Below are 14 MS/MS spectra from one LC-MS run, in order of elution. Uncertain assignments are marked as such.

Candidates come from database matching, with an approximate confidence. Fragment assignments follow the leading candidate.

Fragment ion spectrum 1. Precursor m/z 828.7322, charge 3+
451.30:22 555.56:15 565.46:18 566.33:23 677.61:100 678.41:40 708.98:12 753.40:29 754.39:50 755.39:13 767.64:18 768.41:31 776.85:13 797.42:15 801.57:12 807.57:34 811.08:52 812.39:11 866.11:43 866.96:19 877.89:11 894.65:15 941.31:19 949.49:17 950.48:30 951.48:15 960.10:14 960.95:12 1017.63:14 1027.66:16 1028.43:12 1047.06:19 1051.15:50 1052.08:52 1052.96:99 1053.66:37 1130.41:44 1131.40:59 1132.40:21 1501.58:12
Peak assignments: y1 (451.30), y2 (566.33), y4 (754.39), y6 (950.48), y9^2+ (677.61), b7 (1130.41), b10^2+ (767.64), b12^2+ (866.11), b13^2+ (894.65), b14^2+ (960.10), b15^2+ (1017.63), y11-H2O^2+ (797.42), b11-H2O^2+ (807.57), y4 iso1 (755.39), y6 iso1 (951.48)
Candidate sequences:
1. (+304.21)-HSQTDQEPM(+15.99)C(+57.02)PVGMN(+0.98)K(+304.21), 0.60
2. (+304.21)-HSQTDQ(+0.98)EPM(+15.99)C(+57.02)PVGMNK(+304.21), 0.10
3. (+304.21)-HSQ(+0.98)TDQEPM(+15.99)C(+57.02)PVGMNK(+304.21), 0.05
4. other, 0.25
These differ only in where the modification sits.

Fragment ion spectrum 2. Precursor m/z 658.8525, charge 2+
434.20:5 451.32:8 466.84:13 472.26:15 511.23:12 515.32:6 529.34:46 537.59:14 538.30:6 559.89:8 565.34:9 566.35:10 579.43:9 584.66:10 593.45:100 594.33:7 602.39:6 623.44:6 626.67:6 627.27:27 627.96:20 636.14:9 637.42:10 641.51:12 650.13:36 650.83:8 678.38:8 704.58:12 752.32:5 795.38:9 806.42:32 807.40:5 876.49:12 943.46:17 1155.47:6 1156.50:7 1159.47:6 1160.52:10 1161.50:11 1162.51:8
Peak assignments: y4 (511.23), y6 (752.32), b1 (434.20), b2 (565.34), b3 (678.38), b4 (806.42), b5 (943.46), b5^2+ (472.26), b6^2+ (529.34), b7^2+ (593.45), precursor-H2O^2+ (650.13), precursor-NH3^2+ (650.83), b4 iso1 (807.40)
Candidate sequences:
1. (+304.21)-EMLQHNQL, 0.99
Molecular formula: C50[13C]7H94N14[15N]2O17S | Intensity explained: 53% | Source protein: Retinol-binding protein 3 (RBP3, P10745) | Protein positions: 1228-1235 | Residues the ladder does not order: none

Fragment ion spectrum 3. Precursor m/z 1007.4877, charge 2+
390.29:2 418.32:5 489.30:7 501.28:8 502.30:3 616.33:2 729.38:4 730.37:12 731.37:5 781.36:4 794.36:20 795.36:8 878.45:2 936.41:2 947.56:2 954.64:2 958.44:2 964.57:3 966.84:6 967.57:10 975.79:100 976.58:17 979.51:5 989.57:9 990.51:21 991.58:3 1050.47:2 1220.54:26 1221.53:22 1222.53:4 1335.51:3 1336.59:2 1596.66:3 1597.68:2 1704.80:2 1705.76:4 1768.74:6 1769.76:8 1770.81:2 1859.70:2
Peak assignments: y12 (1220.54), y13 (1335.51), y15 (1596.66), b1 (418.32), b4 (794.36), b6 (964.57), b14 (1768.74), b6-NH3 (947.56), a1 (390.29), b4 iso1 (795.36), y12 iso1 (1221.53), y13 iso1 (1336.59), y15 iso1 (1597.68)
Candidate sequences:
1. (+304.21)-INM(+15.99)N(+0.98)GINNSSGMVDAR, 0.90
Molecular formula: C74[13C]7H137N23[15N]2O30S2 | Intensity explained: 29% | Source protein: Ubiquitin-conjugating enzyme E2 variant 2 (UBE2V2, Q15819) | Protein positions: 86-101 | Residues the ladder does not order: N2-M3, G5-I6, N7-D14, A15-R16

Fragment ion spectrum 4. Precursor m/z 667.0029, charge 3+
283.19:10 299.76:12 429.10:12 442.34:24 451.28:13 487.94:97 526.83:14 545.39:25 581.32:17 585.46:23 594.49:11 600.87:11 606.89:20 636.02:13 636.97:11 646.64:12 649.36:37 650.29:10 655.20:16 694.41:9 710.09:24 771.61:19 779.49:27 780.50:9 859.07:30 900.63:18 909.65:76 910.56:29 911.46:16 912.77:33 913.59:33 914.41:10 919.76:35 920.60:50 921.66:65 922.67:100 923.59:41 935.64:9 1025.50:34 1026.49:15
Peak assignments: y4 (442.34), y5^2+ (299.76), y8^2+ (487.94), y9^2+ (545.39), y12^2+ (710.09), b2 (581.32), b3 (694.41), b6 (1025.50), b10^2+ (779.49), b13^2+ (912.77), y10-H2O^2+ (600.87), b6 iso1 (1026.49)
Candidate sequences:
1. (+304.21)-FELSEN(+0.98)C(+57.02)SERPGLR, 0.99
Molecular formula: C78[13C]7H136N22[15N]2O29S | Intensity explained: 31% | Source protein: Dynactin subunit 1 (DCTN1, Q14203) | Protein positions: 630-643 | Residues the ladder does not order: F1-E2, S4-E5, C7-E9, P11-L13

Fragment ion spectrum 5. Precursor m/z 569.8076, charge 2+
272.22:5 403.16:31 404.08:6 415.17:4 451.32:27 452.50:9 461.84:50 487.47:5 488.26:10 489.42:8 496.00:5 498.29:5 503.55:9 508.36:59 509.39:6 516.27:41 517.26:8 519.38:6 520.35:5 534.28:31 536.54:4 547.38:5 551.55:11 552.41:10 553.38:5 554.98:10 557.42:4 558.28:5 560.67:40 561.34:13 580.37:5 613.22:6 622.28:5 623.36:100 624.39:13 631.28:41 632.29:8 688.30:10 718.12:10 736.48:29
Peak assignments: y1 (451.32), y2 (508.36), y3 (623.36), y4 (736.48), y5^2+ (461.84), y6^2+ (519.38), b3 (403.16), b4 (516.27), b5 (631.28), b6 (688.30), b4-H2O (498.29), b5-H2O (613.22), a4 (488.26), precursor-H2O^2+ (560.67), b3 iso1 (404.08), y1 iso1 (452.50), y2 iso1 (509.39), b4 iso1 (517.26), y3 iso1 (624.39), b5 iso1 (632.29)
Candidate sequences:
1. TDWLDGK(+304.21), 0.99
Molecular formula: C45[13C]7H80N10[15N]2O16 | Intensity explained: 76% | Residues the ladder does not order: none

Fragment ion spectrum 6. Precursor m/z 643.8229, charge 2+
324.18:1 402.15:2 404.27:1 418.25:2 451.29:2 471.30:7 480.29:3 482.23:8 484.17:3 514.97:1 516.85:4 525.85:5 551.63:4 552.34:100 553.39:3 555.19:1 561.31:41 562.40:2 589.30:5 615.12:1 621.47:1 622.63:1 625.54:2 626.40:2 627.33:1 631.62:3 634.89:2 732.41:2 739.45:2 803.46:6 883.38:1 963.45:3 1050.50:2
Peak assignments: y3 (324.18), y4 (484.17), b1 (404.27), b4 (732.41), b5 (803.46), b6 (963.45), b6^2+ (482.23), b7 (1050.50), precursor-H2O^2+ (634.89)
Candidate sequences:
1. (+304.21)-VQEAAC(+57.02)SAF, 0.90
Molecular formula: C49[13C]7H88N12[15N]2O18S | Intensity explained: 13% | Residues the ladder does not order: Q2-A4, A8-F9

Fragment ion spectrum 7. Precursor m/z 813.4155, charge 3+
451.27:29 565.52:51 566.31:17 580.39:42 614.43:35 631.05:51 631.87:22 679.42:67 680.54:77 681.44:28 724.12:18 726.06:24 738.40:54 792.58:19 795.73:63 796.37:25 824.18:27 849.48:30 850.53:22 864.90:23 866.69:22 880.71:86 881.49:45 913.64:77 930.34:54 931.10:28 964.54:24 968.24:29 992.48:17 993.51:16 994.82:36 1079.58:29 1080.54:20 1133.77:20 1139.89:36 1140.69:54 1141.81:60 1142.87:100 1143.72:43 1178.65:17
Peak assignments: y1 (451.27), y2 (580.39), y3 (679.42), y4 (792.58), y5 (849.48), y6 (964.54), y7 (1079.58), y8 (1178.65), y10^2+ (724.12), b6 (992.48), b7^2+ (565.52), b8^2+ (631.05), b9^2+ (680.54), b11^2+ (795.73), b12^2+ (824.18), b13^2+ (880.71), b14^2+ (930.34), b15^2+ (994.82), y7 iso1 (1080.54)
Candidate sequences:
1. (+304.21)-NDANC(+57.02)IHMVDN(+0.98)GIVEK(+304.21), 0.95
Molecular formula: C90[13C]14H170N24[15N]4O34S2 | Intensity explained: 49% | Source protein: Rap1 GTPase-GDP dissociation stimulator 1 (RAP1GDS1, P52306) | Protein positions: 346-361 | Residues the ladder does not order: N1-I6

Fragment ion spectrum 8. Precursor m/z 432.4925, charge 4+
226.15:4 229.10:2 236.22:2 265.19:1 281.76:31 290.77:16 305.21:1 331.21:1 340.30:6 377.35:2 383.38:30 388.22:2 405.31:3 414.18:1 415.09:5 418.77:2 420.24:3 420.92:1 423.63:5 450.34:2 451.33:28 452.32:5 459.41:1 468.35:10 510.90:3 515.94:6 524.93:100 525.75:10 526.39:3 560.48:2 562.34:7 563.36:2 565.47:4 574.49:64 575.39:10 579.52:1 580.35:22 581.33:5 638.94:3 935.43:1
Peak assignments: y1 (451.33), y1^2+ (226.15), y2 (580.35), y2^2+ (290.77), y3^2+ (340.30), b8 (935.43), b8^2+ (468.35), b10^2+ (574.49), b10^3+ (383.38), b11^2+ (638.94), y2-H2O (562.34), b10-H2O^2+ (565.47), y1 iso1 (452.32), y2-H2O iso1 (563.36), y2 iso1 (581.33)
Candidate sequences:
1. EHHFEAIALVEK(+304.21), 0.85
2. other, 0.15
Molecular formula: C73[13C]7H124N18[15N]2O22 | Intensity explained: 51% | Source protein: Aflatoxin B1 aldehyde reductase member 2 (AKR7A2, O43488) | Protein positions: 267-278 | Residues the ladder does not order: E1-A8

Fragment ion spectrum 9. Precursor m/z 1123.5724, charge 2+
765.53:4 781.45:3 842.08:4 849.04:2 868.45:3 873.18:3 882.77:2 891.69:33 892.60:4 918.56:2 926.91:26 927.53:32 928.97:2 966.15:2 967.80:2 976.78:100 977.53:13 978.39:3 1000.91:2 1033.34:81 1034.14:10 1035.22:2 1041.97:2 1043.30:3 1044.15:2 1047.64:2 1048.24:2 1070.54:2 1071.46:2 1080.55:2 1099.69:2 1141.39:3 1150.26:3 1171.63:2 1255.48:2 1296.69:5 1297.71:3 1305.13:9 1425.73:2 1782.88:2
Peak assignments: b4 (781.45), b5 (868.45), b9 (1296.69), b10 (1425.73), b9 iso1 (1297.71)
Candidate sequences:
1. (+304.21)-QGQYSPM(+15.99)AIEEQVAVIY, 0.80
2. (+304.21)-QGQYSP(+15.99)MAIEEQVAVIY, 0.05
These differ only in where the modification sits.
Source protein: ATP synthase F(1) complex subunit alpha, mitochondrial (ATP5F1A, P25705) | Protein positions: 473-489

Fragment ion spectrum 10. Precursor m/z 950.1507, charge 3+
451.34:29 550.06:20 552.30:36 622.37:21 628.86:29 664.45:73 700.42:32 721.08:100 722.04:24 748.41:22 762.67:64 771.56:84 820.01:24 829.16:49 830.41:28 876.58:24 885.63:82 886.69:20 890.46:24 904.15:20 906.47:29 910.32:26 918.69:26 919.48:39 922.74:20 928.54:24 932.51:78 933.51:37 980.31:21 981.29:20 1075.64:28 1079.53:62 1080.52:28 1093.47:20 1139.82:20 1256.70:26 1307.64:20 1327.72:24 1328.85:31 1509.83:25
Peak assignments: y4 (552.30), y9 (1079.53), y11 (1307.64), b8 (1093.47), b9 (1256.70), b9^2+ (628.86), b10 (1327.72), b11^2+ (721.08), b12^2+ (771.56), b13^2+ (829.16), b14^2+ (885.63), y8-H2O (932.51), b12-H2O^2+ (762.67), b13-H2O^2+ (820.01), b14-H2O^2+ (876.58), b22-H2O^2+ (1328.85), b10^2+ or y5-NH3 (664.45), b8-H2O or b18-H2O^2+ (1075.64), y8-H2O iso1 (933.51), y9 iso1 (1080.52)
Candidate sequences:
1. (+304.21)-TVSGN(+0.98)TVEYALTDLEPATEYTLR, 0.80
2. other, 0.20

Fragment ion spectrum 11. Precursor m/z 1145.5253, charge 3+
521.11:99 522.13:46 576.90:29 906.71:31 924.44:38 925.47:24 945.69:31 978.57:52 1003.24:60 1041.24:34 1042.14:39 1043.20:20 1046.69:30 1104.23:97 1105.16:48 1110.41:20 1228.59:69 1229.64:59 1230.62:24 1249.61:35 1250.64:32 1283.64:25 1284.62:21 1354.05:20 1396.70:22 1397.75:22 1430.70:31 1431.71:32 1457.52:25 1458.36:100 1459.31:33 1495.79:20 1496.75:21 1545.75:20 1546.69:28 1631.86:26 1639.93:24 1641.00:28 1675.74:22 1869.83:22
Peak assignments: y10 (1228.59), y12 (1430.70), y13 (1545.75), y15^2+ (906.71), b5 (924.44), b7^2+ (576.90), b8 (1283.64), b9 (1396.70), b10 (1495.79), b14^2+ (945.69), b15^2+ (1003.24), b16^2+ (1046.69), b17^2+ (1104.23), b5 iso1 (925.47), y10 iso1 (1229.64), b8 iso1 (1284.62), b9 iso1 (1397.75), y12 iso1 (1431.71), b10 iso1 (1496.75)
Candidate sequences:
1. (+304.21)-MTEEEVEMLVAGHEDSN(+0.98)GC(+57.02)INYEAFVR, 0.85
2. other, 0.15
Molecular formula: C139[13C]7H225N35[15N]2O52S3 | Intensity explained: 47% | Source protein: Myosin light polypeptide 6 (MYL6, P60660) | Protein positions: 120-146 | Residues the ladder does not order: M1-E5, V6-E7, A11-G12, H13-E14, G18-R27

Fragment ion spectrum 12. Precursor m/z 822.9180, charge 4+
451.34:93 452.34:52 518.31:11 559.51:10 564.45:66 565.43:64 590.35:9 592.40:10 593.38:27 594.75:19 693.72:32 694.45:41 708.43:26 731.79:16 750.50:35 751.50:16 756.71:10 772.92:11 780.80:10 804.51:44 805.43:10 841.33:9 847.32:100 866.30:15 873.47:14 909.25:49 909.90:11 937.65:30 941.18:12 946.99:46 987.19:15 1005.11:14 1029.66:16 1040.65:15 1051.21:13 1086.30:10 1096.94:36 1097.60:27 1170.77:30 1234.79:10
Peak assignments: y1 (451.34), y2 (564.45), y4 (750.50), y14^2+ (937.65), y15^2+ (987.19), y16^2+ (1051.21), b6 (873.47), b11^2+ (708.43), b12^2+ (772.92), b15^2+ (941.18), b16^2+ (1005.11), b17^2+ (1040.65), b18^2+ (1096.94), b19^2+ (1170.77), b20^2+ (1234.79), y5-NH3 (804.51), y4 iso1 (751.50), y5-NH3 iso1 (805.43)
Candidate sequences:
1. (+304.21)-DPDAGIDEAQVEQDAQALFQAGELK(+304.21), carrying a sodium ion in place of a proton (+21.982 Da) at an undetermined site, 0.40
2. other, 0.60

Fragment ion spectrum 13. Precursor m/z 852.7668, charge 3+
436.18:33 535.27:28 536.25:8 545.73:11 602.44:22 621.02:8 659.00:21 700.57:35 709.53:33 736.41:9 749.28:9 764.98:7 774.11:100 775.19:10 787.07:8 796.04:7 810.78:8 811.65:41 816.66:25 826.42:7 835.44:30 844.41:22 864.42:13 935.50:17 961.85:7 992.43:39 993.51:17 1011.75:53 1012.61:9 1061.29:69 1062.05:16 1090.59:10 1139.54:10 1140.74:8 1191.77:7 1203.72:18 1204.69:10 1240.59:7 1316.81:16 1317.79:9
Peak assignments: y3 (436.18), y4 (535.27), y6 (749.28), y7 (864.42), y8 (935.50), y9 (992.43), y10 (1139.54), y11 (1240.59), y11^2+ (621.02), b7 (1090.59), b8 (1203.72), b8^2+ (602.44), b9 (1316.81), b9^2+ (659.00), b10^2+ (709.53), b12^2+ (811.65), b16^2+ (1011.75), b17^2+ (1061.29), b19^2+ (1191.77), b10-H2O^2+ (700.57), b11-H2O^2+ (774.11), y4 iso1 (536.25), y9 iso1 (993.51), b8 iso1 (1204.69), b9 iso1 (1317.79)
Candidate sequences:
1. (+304.21)-ELAN(+0.98)DELILTFGADDVVC(+57.02)TR, 0.90
Molecular formula: C104[13C]7H179N25[15N]2O39S | Intensity explained: 77% | Source protein: Cellular retinoic acid-binding protein 1 (CRABP1, P29762) | Protein positions: 113-132 | Residues the ladder does not order: E1-L7, D15-V16, C18-T19

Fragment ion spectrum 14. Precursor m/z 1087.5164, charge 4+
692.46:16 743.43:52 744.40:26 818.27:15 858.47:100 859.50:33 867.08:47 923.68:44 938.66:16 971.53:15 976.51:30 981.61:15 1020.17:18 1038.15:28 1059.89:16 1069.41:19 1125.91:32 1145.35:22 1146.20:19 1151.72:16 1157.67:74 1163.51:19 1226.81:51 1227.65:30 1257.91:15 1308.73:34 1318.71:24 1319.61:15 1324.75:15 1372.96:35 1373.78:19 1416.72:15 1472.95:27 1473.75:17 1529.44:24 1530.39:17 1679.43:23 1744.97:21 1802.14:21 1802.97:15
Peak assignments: y7 (743.43), y8 (858.47), y9 (971.53), b12^2+ (867.08), b13^2+ (923.68), b15^2+ (1038.15), b17^2+ (1145.35), b18^2+ (1226.81), b20^2+ (1372.96), b22^2+ (1472.95), b23^2+ (1529.44), b28^2+ (1802.14), y17-H2O^2+ (938.66), y18-H2O^2+ (1020.17), y7 iso1 (744.40), y8 iso1 (859.50)
Candidate sequences:
1. (+304.21)-AYLLC(+57.02)HPDDEDVLDNVDYYESLLDDSIDPASIEAR via the M+2 peak, 0.80
2. (+304.21)-AYLLC(+57.02)HPDDEDVLDN(+0.98)VDYYESLLDDSIDPASIEAR via the M+1 peak, 0.05
The extra dalton could be deamidation or an isotope peak.
Source protein: Prolyl 3-hydroxylase 2 (P3H2, Q8IVL5) | Protein positions: 331-365

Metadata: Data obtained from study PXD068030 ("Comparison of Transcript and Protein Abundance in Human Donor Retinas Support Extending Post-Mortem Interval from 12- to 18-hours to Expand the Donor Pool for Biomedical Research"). The biological material was derived from Homo sapiens. Recorded for this sample: material: retina (macular punch inferior to fovea); mixed in multiplex: post-mortem interval 12 h and 18 h, 7 donors; fraction: high pH fraction 20% acetonitrile. The enzyme used for digestion was trypsin. Precursors were fragmented using CID; instrument: Orbitrap Eclipse. Low-resolution MS/MS; allow 0.5 m/z on fragment masses.